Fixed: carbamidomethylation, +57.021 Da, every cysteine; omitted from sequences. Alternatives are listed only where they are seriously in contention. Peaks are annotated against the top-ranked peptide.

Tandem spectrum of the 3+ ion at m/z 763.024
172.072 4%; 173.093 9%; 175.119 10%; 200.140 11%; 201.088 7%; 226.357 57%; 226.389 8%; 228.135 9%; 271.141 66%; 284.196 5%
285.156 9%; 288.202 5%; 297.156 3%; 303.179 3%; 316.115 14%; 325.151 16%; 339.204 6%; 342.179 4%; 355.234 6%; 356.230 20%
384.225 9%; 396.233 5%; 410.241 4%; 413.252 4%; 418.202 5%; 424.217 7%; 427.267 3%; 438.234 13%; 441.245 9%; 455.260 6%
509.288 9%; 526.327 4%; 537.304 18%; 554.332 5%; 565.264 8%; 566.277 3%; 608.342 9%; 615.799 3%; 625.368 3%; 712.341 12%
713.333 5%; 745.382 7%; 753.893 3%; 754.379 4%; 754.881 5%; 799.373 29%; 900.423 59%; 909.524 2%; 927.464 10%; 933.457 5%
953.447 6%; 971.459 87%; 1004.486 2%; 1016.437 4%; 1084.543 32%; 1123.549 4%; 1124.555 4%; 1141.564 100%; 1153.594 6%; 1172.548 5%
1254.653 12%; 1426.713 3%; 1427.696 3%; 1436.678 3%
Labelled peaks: 175.119 y1 | 288.202 y2 | 909.524 y8 | 455.260 y8 2+ | 1153.594 y10 | 1426.713 y12 | 201.088 b2 | 316.115 b3 | 173.093 a2
Putative peptide: AEDMAELTCLN[+0.9840]EASVLHNLR
Certainty: 40%
Close rivals: something else 60%
Measured neutral mass: 2286.050 Da

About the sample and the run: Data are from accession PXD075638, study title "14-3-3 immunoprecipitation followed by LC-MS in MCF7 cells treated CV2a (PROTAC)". Sample organism: Homo sapiens. Proteins were digested with trypsin. Instrument and fragmentation method: Orbitrap Exploris 480, HCD.